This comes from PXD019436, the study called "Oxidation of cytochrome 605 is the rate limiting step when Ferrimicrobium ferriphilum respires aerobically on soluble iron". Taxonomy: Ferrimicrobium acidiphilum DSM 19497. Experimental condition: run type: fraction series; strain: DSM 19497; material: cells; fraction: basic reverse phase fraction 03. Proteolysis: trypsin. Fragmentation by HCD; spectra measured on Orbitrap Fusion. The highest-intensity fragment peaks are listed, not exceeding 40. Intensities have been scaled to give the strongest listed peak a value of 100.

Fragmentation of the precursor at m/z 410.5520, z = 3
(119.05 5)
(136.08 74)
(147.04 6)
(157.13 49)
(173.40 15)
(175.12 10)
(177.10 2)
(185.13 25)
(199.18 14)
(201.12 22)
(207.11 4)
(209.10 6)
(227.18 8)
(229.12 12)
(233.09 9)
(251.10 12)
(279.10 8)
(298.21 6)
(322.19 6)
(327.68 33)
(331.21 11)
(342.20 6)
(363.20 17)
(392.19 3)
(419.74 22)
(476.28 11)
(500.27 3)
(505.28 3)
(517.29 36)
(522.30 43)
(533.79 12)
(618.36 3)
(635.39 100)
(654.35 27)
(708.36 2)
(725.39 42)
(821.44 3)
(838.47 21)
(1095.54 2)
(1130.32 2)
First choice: YDILAHWGVR 99%
PTMs: none; Precursor mass error: -0.9 ppm; Protein: DNA translocase SpoIIIE (spoIIIE, A0A0D8FYH9); Organism: Ferrimicrobium acidiphilum; Neutral mass: 1228.634 Da
Labelled peaks: 136.08 imm(Y) | 157.13 LA-28 internal | 725.39 y6 | 517.29 y4 | 327.68 y5^2 | 654.35 y5 | 185.13 LA internal | 201.12 DI-28 internal | 419.74 y7^2 | 838.47 y7 | 363.20 y6^2 | 199.18 IL-28 internal | 229.12 DI internal | 251.10 a2 | 533.79 y9^2 | 476.28 y8^2 | 331.21 y3 | 175.12 y1 | 279.10 b2 | 227.18 IL internal | 209.10 AH internal | 342.20 DIL internal | 322.19 LAH internal | 298.21 ILA internal | 821.44 y7-17 | 708.36 y6-17